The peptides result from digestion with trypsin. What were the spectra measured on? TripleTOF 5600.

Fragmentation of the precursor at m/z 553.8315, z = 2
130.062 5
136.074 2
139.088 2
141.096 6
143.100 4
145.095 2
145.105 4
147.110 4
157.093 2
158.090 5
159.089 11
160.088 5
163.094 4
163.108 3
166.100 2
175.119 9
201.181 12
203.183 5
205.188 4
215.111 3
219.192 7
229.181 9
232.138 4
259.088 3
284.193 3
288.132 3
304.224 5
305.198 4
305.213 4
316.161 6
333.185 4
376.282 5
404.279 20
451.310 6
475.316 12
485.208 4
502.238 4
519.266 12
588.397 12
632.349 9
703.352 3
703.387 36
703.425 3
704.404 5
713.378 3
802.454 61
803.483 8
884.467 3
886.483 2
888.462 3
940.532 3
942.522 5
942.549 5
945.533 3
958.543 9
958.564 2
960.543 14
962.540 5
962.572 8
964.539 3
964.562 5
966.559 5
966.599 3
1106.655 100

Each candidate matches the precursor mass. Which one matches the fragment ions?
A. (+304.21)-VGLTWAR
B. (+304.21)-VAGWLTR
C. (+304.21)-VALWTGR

(C)

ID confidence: 99%
Peak labels: 175.119 -> y_1 | 232.138 -> y_2 | 333.185 -> y_3 | 519.266 -> y_4 | 632.349 -> y_5 | 703.387 -> y_6 | 404.279 -> b_1 | 475.316 -> b_2 | 588.397 -> b_3 | 158.090 -> y_1-NH3 | 215.111 -> y_2-NH3 | 316.161 -> y_3-NH3 | 502.238 -> y_4-NH3 | 376.282 -> a_1 | 1106.655 -> parent | 159.089 -> imm W | 305.213 -> tag ion